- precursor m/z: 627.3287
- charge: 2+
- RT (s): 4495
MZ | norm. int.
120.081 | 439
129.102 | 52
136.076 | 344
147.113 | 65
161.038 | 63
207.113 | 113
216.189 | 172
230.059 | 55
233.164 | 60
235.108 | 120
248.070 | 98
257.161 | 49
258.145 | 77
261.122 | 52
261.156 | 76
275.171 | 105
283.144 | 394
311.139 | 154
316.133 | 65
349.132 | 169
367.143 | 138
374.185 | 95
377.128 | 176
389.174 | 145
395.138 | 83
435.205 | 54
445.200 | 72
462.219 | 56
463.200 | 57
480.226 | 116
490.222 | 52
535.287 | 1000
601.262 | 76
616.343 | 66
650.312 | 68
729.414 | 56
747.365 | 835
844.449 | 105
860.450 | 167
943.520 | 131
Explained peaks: 120.081 Imm-F; 129.102 y1-H2O; 136.076 Imm-Y; 147.113 y1; 261.156 y2; 283.144 a2; 311.139 b2; 616.343 y5; 729.414 y6; 844.449 y7; 943.520 y8
Likeliest peptide: YFVDINIQNK
Assignment confidence: almost certain, 99%
Alternative assignments: none in contention
Mods: none
Formula: C58H88N14O17
Precursor mass error: -1.9 ppm
Matched intensity: 30%
Bonds covered: 6 of 9
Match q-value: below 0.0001

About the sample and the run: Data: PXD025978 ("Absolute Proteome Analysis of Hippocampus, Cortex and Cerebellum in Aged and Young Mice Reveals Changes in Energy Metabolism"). The biological source of the sample is Mus musculus. The proteins had been digested by trypsin. These are HCD spectra acquired on Q Exactive HF.